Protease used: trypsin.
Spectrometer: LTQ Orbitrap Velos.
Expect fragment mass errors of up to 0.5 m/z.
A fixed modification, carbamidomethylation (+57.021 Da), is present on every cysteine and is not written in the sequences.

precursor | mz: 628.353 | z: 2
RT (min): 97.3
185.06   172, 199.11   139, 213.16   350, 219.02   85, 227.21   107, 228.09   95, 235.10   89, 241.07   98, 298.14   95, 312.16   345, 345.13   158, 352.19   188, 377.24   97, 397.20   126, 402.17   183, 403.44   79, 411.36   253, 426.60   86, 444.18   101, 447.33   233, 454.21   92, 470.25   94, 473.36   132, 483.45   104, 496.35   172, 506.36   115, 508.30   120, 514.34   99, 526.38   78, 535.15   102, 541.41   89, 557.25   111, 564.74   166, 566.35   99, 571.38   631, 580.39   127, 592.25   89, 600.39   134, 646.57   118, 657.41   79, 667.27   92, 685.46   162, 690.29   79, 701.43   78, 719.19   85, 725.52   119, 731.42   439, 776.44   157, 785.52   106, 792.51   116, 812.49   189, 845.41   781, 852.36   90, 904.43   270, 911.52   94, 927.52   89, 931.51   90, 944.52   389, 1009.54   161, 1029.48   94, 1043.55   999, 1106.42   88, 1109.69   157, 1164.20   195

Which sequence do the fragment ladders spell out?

Precursor m/z = 628.353, charge = 2+, neutral mass = 1254.691 Da.

Beginning at water plus a proton (19.018), read the y ions from the C-terminus:
y? 377.24: +358.22 = residues left unassigned
y? 571.38: +194.14 = possibly G + H, or P + P
y? 731.42: +160.04 = C(+57.02)
y? 845.41: +113.99 = N
y? 944.52: +99.11 = V
y? 1043.55: +99.03 = V
Intact peptide (MH+) less the final y ion: 212.15 = possibly D + P, or L/I + V

The b ions, taken from the N-terminus, build up from a proton (1.007):
b2 213.16: +212.15 = possibly D + P, or L/I + V
b3 312.16: +99.00 = V
b4 411.36: +99.20 = V
b6 685.46: +274.10 = possibly C(+57.02) + N, or H + H
b? 1109.69: +424.23 = residues left unassigned
Subtracting water and the last b ion from MH+: 128.00 = K/Q

Joining the ladders at b 1109.69 and y 377.24: 230.22 = possibly D + D, or E + T, or M + V

From these steps alone: (212.15 Da)VVNC(194.14 Da)(230.22 Da)(K/Q).

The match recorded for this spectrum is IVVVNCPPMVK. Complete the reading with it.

212.15 Da is IV, whose residues add up to 212.152.
194.14 Da is PP, whose residues add up to 194.106.
230.22 Da is MV, whose residues add up to 230.109.
Total: 1254.683 Da calculated, 1254.691 Da from the precursor.

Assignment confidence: 0.99
Marked peaks:
y_3 377.24
y_5 571.38
y_6 731.42
y_7 845.41
y_8 944.52
y_9 1043.55
b_2 213.16
b_3 312.16
b_4 411.36
b_6 685.46
b_10 1109.69
y_8-NH3 927.52
b_5-NH3 508.30
a_6 657.41